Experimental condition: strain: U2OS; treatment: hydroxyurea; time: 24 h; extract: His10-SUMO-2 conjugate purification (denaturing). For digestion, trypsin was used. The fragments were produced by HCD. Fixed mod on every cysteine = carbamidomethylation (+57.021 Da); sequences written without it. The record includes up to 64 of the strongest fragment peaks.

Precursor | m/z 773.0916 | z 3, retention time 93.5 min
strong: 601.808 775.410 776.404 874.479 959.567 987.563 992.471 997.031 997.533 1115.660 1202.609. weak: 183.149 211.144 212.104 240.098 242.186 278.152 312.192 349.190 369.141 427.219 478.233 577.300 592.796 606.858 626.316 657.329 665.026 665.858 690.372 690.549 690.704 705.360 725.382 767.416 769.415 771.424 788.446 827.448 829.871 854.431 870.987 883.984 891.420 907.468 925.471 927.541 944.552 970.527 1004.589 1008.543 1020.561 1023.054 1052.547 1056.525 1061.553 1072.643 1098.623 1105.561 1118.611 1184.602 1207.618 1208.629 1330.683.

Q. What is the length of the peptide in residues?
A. Number of residues: 20.

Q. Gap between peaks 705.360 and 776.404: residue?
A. The spacing comes out at 71.044. That corresponds to alanine (A), residue mass 71.037.

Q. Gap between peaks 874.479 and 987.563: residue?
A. Subtraction gives 113.084, which matches the residue mass of leucine or isoleucine (L/I) (113.084).

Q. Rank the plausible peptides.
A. [+43.0058]-IFRLSDVLKPLTDAQVEAMK (prob. 99%)

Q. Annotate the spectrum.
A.
int. PL-CO 183.149
int. PL 211.144
int. LK 242.186
y2 278.152
int. PLT 312.192
y3 349.190
int. PLTD 427.219
y4 478.233
y5 577.300
y11-H2O 2+ 592.796
y11 2+ 601.808
b10 2+ 606.858
int. PLTDAQ 626.316
y12 2+ 665.858
y6 705.360
precursor-NH3 3+ 767.416
b6 775.410
y7 776.404
b15 2+ 870.987
b7 874.479
y8 891.420
a8 959.567
b8-NH3 970.527
b8 987.563
y9 992.471
b18 2+ 1020.561
b9-NH3 1098.623
y10 1105.561
b9 1115.660
y11-H2O 1184.602
y11 1202.609

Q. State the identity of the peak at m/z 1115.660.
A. What appears at m/z 1115.660 is b9, namely the first 9 residues (IFRLSDVLK), charge 1+.